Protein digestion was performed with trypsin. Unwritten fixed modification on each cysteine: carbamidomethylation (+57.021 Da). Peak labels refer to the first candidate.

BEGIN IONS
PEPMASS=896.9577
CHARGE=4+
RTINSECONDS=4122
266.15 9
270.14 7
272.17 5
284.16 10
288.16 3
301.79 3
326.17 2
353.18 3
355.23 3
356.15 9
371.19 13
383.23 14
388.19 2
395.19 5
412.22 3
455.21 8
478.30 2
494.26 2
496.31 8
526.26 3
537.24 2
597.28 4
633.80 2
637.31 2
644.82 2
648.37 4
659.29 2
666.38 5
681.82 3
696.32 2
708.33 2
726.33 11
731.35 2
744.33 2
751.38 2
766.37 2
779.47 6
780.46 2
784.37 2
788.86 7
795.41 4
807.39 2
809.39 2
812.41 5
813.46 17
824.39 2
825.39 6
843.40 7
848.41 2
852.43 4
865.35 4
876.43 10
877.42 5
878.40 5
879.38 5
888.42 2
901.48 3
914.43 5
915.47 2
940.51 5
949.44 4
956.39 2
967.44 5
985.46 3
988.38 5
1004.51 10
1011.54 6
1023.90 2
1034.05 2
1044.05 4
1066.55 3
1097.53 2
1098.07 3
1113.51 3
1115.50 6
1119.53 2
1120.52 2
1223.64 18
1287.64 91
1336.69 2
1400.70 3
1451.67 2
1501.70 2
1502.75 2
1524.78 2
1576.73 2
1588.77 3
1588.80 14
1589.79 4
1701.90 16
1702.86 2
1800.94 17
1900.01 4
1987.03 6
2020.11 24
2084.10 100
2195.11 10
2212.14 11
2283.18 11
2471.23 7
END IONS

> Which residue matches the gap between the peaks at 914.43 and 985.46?
Observed 71.03, residue mass 71.04, matched to alanine (A).

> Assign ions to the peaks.
270.14 b3-H2O, 284.16 internal PSV, 288.16 b3, 356.15 internal PEE, 371.19 b4-H2O, 383.23 internal PSVV, 412.22 internal QPSV, 455.21 internal PEEV, 494.26 y8-NH3^2, 537.24 y4, 597.28 b6-H2O, 726.33 b7-H2O, 744.33 b7, 751.38 y13^2, 795.41 y22^3, 825.39 b8-H2O, 843.40 b8, 876.43 y7, 914.43 b9, 940.51 y8-CH4SO, 985.46 b10, 1004.51 y8, 1034.05 y19-NH3^2, 1098.07 y20-NH3^2, 1119.53 y9, 1287.64 y11, 1400.70 y12, 1501.70 b15, 1524.78 b30^2, 1588.80 y14, 1589.79 y30-H2O^2, 1701.90 y15, 1800.94 y16, 1900.01 y17, 1987.03 y18, 2084.10 y19, 2195.11 y20-NH3, 2212.14 y20, 2283.18 y21, 2471.23 y23

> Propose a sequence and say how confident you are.
SLSTPEEVAAESTAQPSVVISTIPADKPIEQSM[Oxidation]R 0.99

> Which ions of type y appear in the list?
y4, y7, y8, y9, y11, y12, y13, y14, y15, y16, y17, y18, y19, y20, y21, y22 and y23.

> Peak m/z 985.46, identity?
m/z 985.46 corresponds to b10, i.e. the first 10 residues (SLSTPEEVAA), charge 1+.

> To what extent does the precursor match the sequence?
Using the theoretical m/z of 896.9555, one obtains an error of +2.5 ppm.

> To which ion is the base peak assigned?
mz=2084.10; ion=y19; description=the last 19 residues (PSVVISTIPADKPIEQSMR), charge 1+